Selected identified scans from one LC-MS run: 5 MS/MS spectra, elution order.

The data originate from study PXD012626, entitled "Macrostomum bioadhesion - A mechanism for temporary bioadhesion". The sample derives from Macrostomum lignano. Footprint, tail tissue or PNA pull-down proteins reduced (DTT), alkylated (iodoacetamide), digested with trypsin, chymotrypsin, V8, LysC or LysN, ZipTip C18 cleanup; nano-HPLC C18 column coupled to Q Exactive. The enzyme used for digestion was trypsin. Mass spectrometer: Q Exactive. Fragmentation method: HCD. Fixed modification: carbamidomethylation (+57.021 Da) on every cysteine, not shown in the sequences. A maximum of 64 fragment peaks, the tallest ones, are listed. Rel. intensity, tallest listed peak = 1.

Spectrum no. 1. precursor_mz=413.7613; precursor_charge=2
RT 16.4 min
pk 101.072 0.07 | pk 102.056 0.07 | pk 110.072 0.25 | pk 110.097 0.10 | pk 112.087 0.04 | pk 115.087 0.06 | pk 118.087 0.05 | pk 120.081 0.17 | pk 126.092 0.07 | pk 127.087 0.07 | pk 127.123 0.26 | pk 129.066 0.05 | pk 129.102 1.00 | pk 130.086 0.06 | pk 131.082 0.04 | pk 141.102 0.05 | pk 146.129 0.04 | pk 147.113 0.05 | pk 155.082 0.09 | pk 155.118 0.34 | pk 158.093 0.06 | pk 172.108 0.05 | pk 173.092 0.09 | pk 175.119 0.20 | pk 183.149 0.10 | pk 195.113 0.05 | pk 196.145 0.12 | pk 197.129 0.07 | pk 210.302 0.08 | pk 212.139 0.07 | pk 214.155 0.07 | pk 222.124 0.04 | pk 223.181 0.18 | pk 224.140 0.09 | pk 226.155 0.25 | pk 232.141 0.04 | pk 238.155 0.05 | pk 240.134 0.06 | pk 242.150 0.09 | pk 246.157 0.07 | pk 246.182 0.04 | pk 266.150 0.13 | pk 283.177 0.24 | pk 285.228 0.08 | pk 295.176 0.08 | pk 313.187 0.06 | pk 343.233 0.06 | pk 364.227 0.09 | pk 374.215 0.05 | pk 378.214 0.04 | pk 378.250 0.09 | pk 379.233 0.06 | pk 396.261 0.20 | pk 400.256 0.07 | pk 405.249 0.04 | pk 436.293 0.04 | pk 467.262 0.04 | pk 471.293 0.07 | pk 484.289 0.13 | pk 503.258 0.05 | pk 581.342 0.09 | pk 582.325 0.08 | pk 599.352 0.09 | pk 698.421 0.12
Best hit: KVQAGPKV (prob. 0.90)
Modified residues: none | Molecular formula: C37H67N11O10 | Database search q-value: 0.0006
Fragment assignments:
pk 101.072 0.07 [Imm-Q] | pk 102.056 0.07 [unassigned] | pk 110.072 0.25 [unassigned] | pk 110.097 0.10 [unassigned] | pk 112.087 0.04 [unassigned] | pk 115.087 0.06 [unassigned] | pk 118.087 0.05 [y1] | pk 120.081 0.17 [unassigned] | pk 126.092 0.07 [unassigned] | pk 127.087 0.07 [unassigned] | pk 127.123 0.26 [unassigned] | pk 129.066 0.05 [unassigned] | pk 129.102 1.00 [unassigned] | pk 130.086 0.06 [unassigned] | pk 131.082 0.04 [unassigned] | pk 141.102 0.05 [unassigned] | pk 146.129 0.04 [unassigned] | pk 147.113 0.05 [unassigned] | pk 155.082 0.09 [unassigned] | pk 155.118 0.34 [unassigned] | pk 158.093 0.06 [unassigned] | pk 172.108 0.05 [unassigned] | pk 173.092 0.09 [unassigned] | pk 175.119 0.20 [unassigned] | pk 183.149 0.10 [unassigned] | pk 195.113 0.05 [unassigned] | pk 196.145 0.12 [unassigned] | pk 197.129 0.07 [unassigned] | pk 210.302 0.08 [unassigned] | pk 212.139 0.07 [unassigned] | pk 214.155 0.07 [unassigned] | pk 222.124 0.04 [unassigned] | pk 223.181 0.18 [unassigned] | pk 224.140 0.09 [unassigned] | pk 226.155 0.25 [unassigned] | pk 232.141 0.04 [unassigned] | pk 238.155 0.05 [unassigned] | pk 240.134 0.06 [unassigned] | pk 242.150 0.09 [unassigned] | pk 246.157 0.07 [unassigned] | pk 246.182 0.04 [y2] | pk 266.150 0.13 [unassigned] | pk 283.177 0.24 [unassigned] | pk 285.228 0.08 [unassigned] | pk 295.176 0.08 [unassigned] | pk 313.187 0.06 [unassigned] | pk 343.233 0.06 [y3] | pk 364.227 0.09 [unassigned] | pk 374.215 0.05 [unassigned] | pk 378.214 0.04 [unassigned] | pk 378.250 0.09 [unassigned] | pk 379.233 0.06 [unassigned] | pk 396.261 0.20 [unassigned] | pk 400.256 0.07 [y4] | pk 405.249 0.04 [p-NH3 2+] | pk 436.293 0.04 [unassigned] | pk 467.262 0.04 [b5-NH3] | pk 471.293 0.07 [y5] | pk 484.289 0.13 [b5] | pk 503.258 0.05 [unassigned] | pk 581.342 0.09 [b6] | pk 582.325 0.08 [y6-NH3] | pk 599.352 0.09 [y6] | pk 698.421 0.12 [y7]

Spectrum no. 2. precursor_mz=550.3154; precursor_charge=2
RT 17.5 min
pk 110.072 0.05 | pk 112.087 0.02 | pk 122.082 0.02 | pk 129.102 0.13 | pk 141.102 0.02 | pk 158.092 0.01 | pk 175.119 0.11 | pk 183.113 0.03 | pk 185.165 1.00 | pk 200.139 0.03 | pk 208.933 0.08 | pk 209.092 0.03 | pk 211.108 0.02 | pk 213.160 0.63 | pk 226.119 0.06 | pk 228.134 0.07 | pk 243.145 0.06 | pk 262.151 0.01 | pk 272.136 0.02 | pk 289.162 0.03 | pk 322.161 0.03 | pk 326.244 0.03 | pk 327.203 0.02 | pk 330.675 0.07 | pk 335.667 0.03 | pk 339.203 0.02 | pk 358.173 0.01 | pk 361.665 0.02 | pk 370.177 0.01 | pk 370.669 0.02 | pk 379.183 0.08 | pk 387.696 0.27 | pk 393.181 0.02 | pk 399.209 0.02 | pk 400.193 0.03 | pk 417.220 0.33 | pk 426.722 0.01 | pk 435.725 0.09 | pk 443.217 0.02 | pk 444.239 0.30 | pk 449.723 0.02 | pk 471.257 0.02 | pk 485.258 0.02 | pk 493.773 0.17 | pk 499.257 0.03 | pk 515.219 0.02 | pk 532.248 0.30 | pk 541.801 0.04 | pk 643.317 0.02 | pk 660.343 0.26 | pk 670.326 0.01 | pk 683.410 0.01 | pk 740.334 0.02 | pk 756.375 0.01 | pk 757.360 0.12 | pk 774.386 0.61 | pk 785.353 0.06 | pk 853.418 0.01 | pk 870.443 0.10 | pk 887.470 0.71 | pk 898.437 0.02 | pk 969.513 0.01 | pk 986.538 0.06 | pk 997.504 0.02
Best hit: IVINKDQNR (prob. 0.99)
Modified residues: none | Molecular formula: C46H82N16O15 | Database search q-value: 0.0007
Fragment assignments:
pk 110.072 0.05 [unassigned] | pk 112.087 0.02 [Imm-R-NH3] | pk 122.082 0.02 [unassigned] | pk 129.102 0.13 [unassigned] | pk 141.102 0.02 [unassigned] | pk 158.092 0.01 [y1-NH3] | pk 175.119 0.11 [y1] | pk 183.113 0.03 [unassigned] | pk 185.165 1.00 [a2] | pk 200.139 0.03 [internal-IN-CO] | pk 208.933 0.08 [unassigned] | pk 209.092 0.03 [unassigned] | pk 211.108 0.02 [unassigned] | pk 213.160 0.63 [b2] | pk 226.119 0.06 [unassigned] | pk 228.134 0.07 [internal-IN] | pk 243.145 0.06 [internal-NK] | pk 262.151 0.01 [unassigned] | pk 272.136 0.02 [y2-NH3] | pk 289.162 0.03 [y2] | pk 322.161 0.03 [y5-NH3 2+] | pk 326.244 0.03 [b3] | pk 327.203 0.02 [internal-VIN] | pk 330.675 0.07 [y5 2+] | pk 335.667 0.03 [unassigned] | pk 339.203 0.02 [unassigned] | pk 358.173 0.01 [internal-NKD] | pk 361.665 0.02 [unassigned] | pk 370.177 0.01 [unassigned] | pk 370.669 0.02 [unassigned] | pk 379.183 0.08 [y6-NH3 2+] | pk 387.696 0.27 [y6 2+] | pk 393.181 0.02 [unassigned] | pk 399.209 0.02 [y3-H2O] | pk 400.193 0.03 [y3-NH3] | pk 417.220 0.33 [y3] | pk 426.722 0.01 [unassigned] | pk 435.725 0.09 [y7-NH3 2+] | pk 443.217 0.02 [unassigned] | pk 444.239 0.30 [y7 2+] | pk 449.723 0.02 [unassigned] | pk 471.257 0.02 [internal-INKD] | pk 485.258 0.02 [y8-NH3 2+] | pk 493.773 0.17 [y8 2+] | pk 499.257 0.03 [unassigned] | pk 515.219 0.02 [y4-NH3] | pk 532.248 0.30 [y4] | pk 541.801 0.04 [p-NH3 2+] | pk 643.317 0.02 [y5-NH3] | pk 660.343 0.26 [y5] | pk 670.326 0.01 [unassigned] | pk 683.410 0.01 [b6] | pk 740.334 0.02 [unassigned] | pk 756.375 0.01 [y6-H2O] | pk 757.360 0.12 [y6-NH3] | pk 774.386 0.61 [y6] | pk 785.353 0.06 [unassigned] | pk 853.418 0.01 [unassigned] | pk 870.443 0.10 [y7-NH3] | pk 887.470 0.71 [y7] | pk 898.437 0.02 [unassigned] | pk 969.513 0.01 [y8-NH3] | pk 986.538 0.06 [y8] | pk 997.504 0.02 [unassigned]

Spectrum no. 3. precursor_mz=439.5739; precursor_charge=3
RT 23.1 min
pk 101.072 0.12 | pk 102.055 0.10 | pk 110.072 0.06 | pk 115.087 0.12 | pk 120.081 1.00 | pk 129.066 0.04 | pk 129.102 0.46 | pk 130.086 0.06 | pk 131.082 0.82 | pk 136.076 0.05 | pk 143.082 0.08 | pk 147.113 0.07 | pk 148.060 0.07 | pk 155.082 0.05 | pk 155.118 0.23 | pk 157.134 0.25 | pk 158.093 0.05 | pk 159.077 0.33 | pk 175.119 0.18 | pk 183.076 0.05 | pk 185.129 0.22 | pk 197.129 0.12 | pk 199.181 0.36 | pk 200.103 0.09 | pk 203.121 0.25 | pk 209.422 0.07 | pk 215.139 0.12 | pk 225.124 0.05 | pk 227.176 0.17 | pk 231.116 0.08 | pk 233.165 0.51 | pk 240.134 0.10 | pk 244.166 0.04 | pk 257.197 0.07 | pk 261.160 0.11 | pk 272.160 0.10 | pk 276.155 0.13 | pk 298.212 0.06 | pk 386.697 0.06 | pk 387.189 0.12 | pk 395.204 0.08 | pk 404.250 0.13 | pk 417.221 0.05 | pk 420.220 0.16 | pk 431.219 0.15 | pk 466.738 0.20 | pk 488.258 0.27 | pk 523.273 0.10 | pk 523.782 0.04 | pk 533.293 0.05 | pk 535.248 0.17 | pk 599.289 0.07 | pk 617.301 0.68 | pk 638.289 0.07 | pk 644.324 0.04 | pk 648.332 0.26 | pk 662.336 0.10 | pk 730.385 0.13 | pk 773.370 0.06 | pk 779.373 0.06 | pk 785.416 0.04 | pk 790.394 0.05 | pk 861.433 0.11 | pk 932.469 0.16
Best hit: SALLAAQEEKKE (prob. 0.99)
Modified residues: none | Molecular formula: C56H97N15O21 | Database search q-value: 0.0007
Fragment assignments:
pk 101.072 0.12 [Imm-Q] | pk 102.055 0.10 [Imm-E] | pk 110.072 0.06 [unassigned] | pk 115.087 0.12 [unassigned] | pk 120.081 1.00 [unassigned] | pk 129.066 0.04 [unassigned] | pk 129.102 0.46 [unassigned] | pk 130.086 0.06 [unassigned] | pk 131.082 0.82 [a2] | pk 136.076 0.05 [unassigned] | pk 143.082 0.08 [unassigned] | pk 147.113 0.07 [unassigned] | pk 148.060 0.07 [y1] | pk 155.082 0.05 [unassigned] | pk 155.118 0.23 [unassigned] | pk 157.134 0.25 [unassigned] | pk 158.093 0.05 [unassigned] | pk 159.077 0.33 [b2] | pk 175.119 0.18 [unassigned] | pk 183.076 0.05 [unassigned] | pk 185.129 0.22 [unassigned] | pk 197.129 0.12 [unassigned] | pk 199.181 0.36 [unassigned] | pk 200.103 0.09 [unassigned] | pk 203.121 0.25 [unassigned] | pk 209.422 0.07 [unassigned] | pk 215.139 0.12 [unassigned] | pk 225.124 0.05 [unassigned] | pk 227.176 0.17 [unassigned] | pk 231.116 0.08 [unassigned] | pk 233.165 0.51 [unassigned] | pk 240.134 0.10 [unassigned] | pk 244.166 0.04 [a3] | pk 257.197 0.07 [unassigned] | pk 261.160 0.11 [unassigned] | pk 272.160 0.10 [b3] | pk 276.155 0.13 [y2] | pk 298.212 0.06 [internal-ALL] | pk 386.697 0.06 [y6-H2O 2+] | pk 387.189 0.12 [y6-NH3 2+] | pk 395.204 0.08 [unassigned] | pk 404.250 0.13 [y3] | pk 417.221 0.05 [unassigned] | pk 420.220 0.16 [unassigned] | pk 431.219 0.15 [y7 2+] | pk 466.738 0.20 [y8 2+] | pk 488.258 0.27 [unassigned] | pk 523.273 0.10 [unassigned] | pk 523.782 0.04 [unassigned] | pk 533.293 0.05 [y4] | pk 535.248 0.17 [unassigned] | pk 599.289 0.07 [unassigned] | pk 617.301 0.68 [unassigned] | pk 638.289 0.07 [unassigned] | pk 644.324 0.04 [y5-H2O] | pk 648.332 0.26 [unassigned] | pk 662.336 0.10 [y5] | pk 730.385 0.13 [unassigned] | pk 773.370 0.06 [y6-NH3] | pk 779.373 0.06 [unassigned] | pk 785.416 0.04 [unassigned] | pk 790.394 0.05 [y6] | pk 861.433 0.11 [y7] | pk 932.469 0.16 [y8]

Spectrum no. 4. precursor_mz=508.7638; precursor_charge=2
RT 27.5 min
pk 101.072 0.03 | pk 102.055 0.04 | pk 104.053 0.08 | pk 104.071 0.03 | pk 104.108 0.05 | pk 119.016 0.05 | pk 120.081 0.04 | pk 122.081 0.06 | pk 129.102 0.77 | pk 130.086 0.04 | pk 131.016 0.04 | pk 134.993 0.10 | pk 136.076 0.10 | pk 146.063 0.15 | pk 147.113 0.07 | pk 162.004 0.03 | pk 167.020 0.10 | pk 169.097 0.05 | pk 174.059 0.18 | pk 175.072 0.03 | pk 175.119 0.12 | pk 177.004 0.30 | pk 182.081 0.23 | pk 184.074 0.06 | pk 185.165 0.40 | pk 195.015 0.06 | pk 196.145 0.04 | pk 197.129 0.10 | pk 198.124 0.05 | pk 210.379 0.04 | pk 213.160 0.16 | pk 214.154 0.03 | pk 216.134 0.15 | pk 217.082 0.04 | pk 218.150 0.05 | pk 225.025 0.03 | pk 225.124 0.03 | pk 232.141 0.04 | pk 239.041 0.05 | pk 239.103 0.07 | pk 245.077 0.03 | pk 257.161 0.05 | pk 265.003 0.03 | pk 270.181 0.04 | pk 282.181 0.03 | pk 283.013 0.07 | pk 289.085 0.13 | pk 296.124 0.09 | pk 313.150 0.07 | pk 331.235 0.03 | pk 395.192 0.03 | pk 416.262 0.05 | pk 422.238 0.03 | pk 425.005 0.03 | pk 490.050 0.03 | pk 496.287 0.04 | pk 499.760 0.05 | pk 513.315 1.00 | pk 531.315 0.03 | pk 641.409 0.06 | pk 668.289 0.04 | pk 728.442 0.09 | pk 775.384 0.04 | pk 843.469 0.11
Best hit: (ac)-MDSKPALGR (prob. 0.99)
Modified residues: acetylation on the N-terminus | Molecular formula: C42H73N13O14S | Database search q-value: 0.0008 | Taxon: Macrostomum lignano
Fragment assignments:
pk 101.072 0.03 [unassigned] | pk 102.055 0.04 [unassigned] | pk 104.053 0.08 [Imm-M] | pk 104.071 0.03 [unassigned] | pk 104.108 0.05 [unassigned] | pk 119.016 0.05 [unassigned] | pk 120.081 0.04 [unassigned] | pk 122.081 0.06 [unassigned] | pk 129.102 0.77 [unassigned] | pk 130.086 0.04 [unassigned] | pk 131.016 0.04 [unassigned] | pk 134.993 0.10 [unassigned] | pk 136.076 0.10 [unassigned] | pk 146.063 0.15 [a1] | pk 147.113 0.07 [unassigned] | pk 162.004 0.03 [unassigned] | pk 167.020 0.10 [unassigned] | pk 169.097 0.05 [unassigned] | pk 174.059 0.18 [b1] | pk 175.072 0.03 [unassigned] | pk 175.119 0.12 [y1] | pk 177.004 0.30 [unassigned] | pk 182.081 0.23 [unassigned] | pk 184.074 0.06 [unassigned] | pk 185.165 0.40 [unassigned] | pk 195.015 0.06 [unassigned] | pk 196.145 0.04 [unassigned] | pk 197.129 0.10 [unassigned] | pk 198.124 0.05 [unassigned] | pk 210.379 0.04 [unassigned] | pk 213.160 0.16 [unassigned] | pk 214.154 0.03 [unassigned] | pk 216.134 0.15 [unassigned] | pk 217.082 0.04 [unassigned] | pk 218.150 0.05 [unassigned] | pk 225.025 0.03 [unassigned] | pk 225.124 0.03 [unassigned] | pk 232.141 0.04 [y2] | pk 239.041 0.05 [unassigned] | pk 239.103 0.07 [unassigned] | pk 245.077 0.03 [unassigned] | pk 257.161 0.05 [y5 2+] | pk 265.003 0.03 [unassigned] | pk 270.181 0.04 [unassigned] | pk 282.181 0.03 [internal-PAL] | pk 283.013 0.07 [unassigned] | pk 289.085 0.13 [b2] | pk 296.124 0.09 [unassigned] | pk 313.150 0.07 [unassigned] | pk 331.235 0.03 [unassigned] | pk 395.192 0.03 [unassigned] | pk 416.262 0.05 [y4] | pk 422.238 0.03 [y8 2+] | pk 425.005 0.03 [unassigned] | pk 490.050 0.03 [unassigned] | pk 496.287 0.04 [y5-NH3] | pk 499.760 0.05 [p-H2O 2+] | pk 513.315 1.00 [y5] | pk 531.315 0.03 [unassigned] | pk 641.409 0.06 [y6] | pk 668.289 0.04 [unassigned] | pk 728.442 0.09 [y7] | pk 775.384 0.04 [unassigned] | pk 843.469 0.11 [y8]

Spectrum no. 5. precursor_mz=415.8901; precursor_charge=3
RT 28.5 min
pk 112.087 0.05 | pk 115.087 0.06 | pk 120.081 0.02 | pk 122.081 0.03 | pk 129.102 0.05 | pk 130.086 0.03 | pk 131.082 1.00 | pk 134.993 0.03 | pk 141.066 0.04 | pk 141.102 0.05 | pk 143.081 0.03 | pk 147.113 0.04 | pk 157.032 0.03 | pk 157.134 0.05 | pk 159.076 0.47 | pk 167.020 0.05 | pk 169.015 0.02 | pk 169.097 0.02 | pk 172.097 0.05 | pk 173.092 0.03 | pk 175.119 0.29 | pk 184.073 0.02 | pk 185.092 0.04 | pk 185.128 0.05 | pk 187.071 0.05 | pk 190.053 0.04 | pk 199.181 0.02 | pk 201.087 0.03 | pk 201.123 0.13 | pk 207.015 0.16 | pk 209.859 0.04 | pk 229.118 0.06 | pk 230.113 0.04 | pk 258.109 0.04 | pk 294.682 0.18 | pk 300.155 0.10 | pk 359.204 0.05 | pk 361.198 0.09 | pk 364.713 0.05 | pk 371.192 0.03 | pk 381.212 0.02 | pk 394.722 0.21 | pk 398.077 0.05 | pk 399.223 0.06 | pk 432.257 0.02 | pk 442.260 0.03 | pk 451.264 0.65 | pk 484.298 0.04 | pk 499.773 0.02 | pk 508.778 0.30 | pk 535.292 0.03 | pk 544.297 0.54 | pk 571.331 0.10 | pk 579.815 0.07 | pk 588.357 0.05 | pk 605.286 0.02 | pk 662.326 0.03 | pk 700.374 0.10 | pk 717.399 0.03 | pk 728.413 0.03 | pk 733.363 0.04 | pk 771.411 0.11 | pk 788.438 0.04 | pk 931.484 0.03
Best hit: SAADLAESGLRR (prob. 0.99)
Modified residues: none | Molecular formula: C50H88N18O19 | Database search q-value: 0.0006
Fragment assignments:
pk 112.087 0.05 [Imm-R-NH3] | pk 115.087 0.06 [internal-AA-CO] | pk 120.081 0.02 [unassigned] | pk 122.081 0.03 [unassigned] | pk 129.102 0.05 [unassigned] | pk 130.086 0.03 [unassigned] | pk 131.082 1.00 [a2] | pk 134.993 0.03 [unassigned] | pk 141.066 0.04 [b2-H2O] | pk 141.102 0.05 [unassigned] | pk 143.081 0.03 [internal-AA] | pk 147.113 0.04 [unassigned] | pk 157.032 0.03 [unassigned] | pk 157.134 0.05 [internal-LA-CO] | pk 159.076 0.47 [b2] | pk 167.020 0.05 [unassigned] | pk 169.015 0.02 [unassigned] | pk 169.097 0.02 [unassigned] | pk 172.097 0.05 [unassigned] | pk 173.092 0.03 [internal-AE-CO] | pk 175.119 0.29 [y1] | pk 184.073 0.02 [unassigned] | pk 185.092 0.04 [unassigned] | pk 185.128 0.05 [internal-LA] | pk 187.071 0.05 [internal-AD] | pk 190.053 0.04 [unassigned] | pk 199.181 0.02 [unassigned] | pk 201.087 0.03 [internal-AE] | pk 201.123 0.13 [internal-DL-CO] | pk 207.015 0.16 [unassigned] | pk 209.859 0.04 [unassigned] | pk 229.118 0.06 [internal-DL] | pk 230.113 0.04 [b3] | pk 258.109 0.04 [internal-AAD] | pk 294.682 0.18 [y5 2+] | pk 300.155 0.10 [internal-ADL] | pk 359.204 0.05 [y6 2+] | pk 361.198 0.09 [unassigned] | pk 364.713 0.05 [unassigned] | pk 371.192 0.03 [internal-AADL] | pk 381.212 0.02 [unassigned] | pk 394.722 0.21 [y7 2+] | pk 398.077 0.05 [unassigned] | pk 399.223 0.06 [unassigned] | pk 432.257 0.02 [unassigned] | pk 442.260 0.03 [y8-H2O 2+] | pk 451.264 0.65 [y8 2+] | pk 484.298 0.04 [y4-NH3] | pk 499.773 0.02 [y9-H2O 2+] | pk 508.778 0.30 [y9 2+] | pk 535.292 0.03 [y10-H2O 2+] | pk 544.297 0.54 [y10 2+] | pk 571.331 0.10 [y5-NH3] | pk 579.815 0.07 [y11 2+] | pk 588.357 0.05 [y5] | pk 605.286 0.02 [unassigned] | pk 662.326 0.03 [unassigned] | pk 700.374 0.10 [y6-NH3] | pk 717.399 0.03 [y6] | pk 728.413 0.03 [unassigned] | pk 733.363 0.04 [unassigned] | pk 771.411 0.11 [y7-NH3] | pk 788.438 0.04 [y7] | pk 931.484 0.03 [unassigned]